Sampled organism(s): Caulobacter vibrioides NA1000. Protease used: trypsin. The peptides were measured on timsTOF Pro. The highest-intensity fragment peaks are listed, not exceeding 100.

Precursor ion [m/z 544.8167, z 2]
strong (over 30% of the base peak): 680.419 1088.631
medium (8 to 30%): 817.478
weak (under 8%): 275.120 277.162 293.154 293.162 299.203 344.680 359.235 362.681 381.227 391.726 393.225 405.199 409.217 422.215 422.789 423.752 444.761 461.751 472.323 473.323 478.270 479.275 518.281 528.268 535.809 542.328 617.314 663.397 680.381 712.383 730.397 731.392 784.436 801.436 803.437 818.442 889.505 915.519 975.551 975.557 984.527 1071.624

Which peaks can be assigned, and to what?
472.323 is y4; 680.419 is y6; 817.478 is y7; 444.761 is y8++; 975.551 is y9; 409.217 is b4; 617.314 is b6; 730.397 is b7; 801.436 is b8; 663.397 is y6-NH3; 479.275 is y9-H2O++; 528.268 is b5-H2O; 712.383 is b7-H2O; 535.809 is precursor-H2O++; 1088.631 is precursor; 393.225 is int. HAIA

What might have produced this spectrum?
LSAHHAIALR (prob. 0.99)

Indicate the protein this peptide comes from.
TonB-dependent receptor (CCNA_00138, A0A0H3C625), residues 241 to 250.

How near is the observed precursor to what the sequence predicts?
The computed m/z is 544.8198; the error is therefore -5.7 ppm.

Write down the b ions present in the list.
b4, b6, b7 and b8.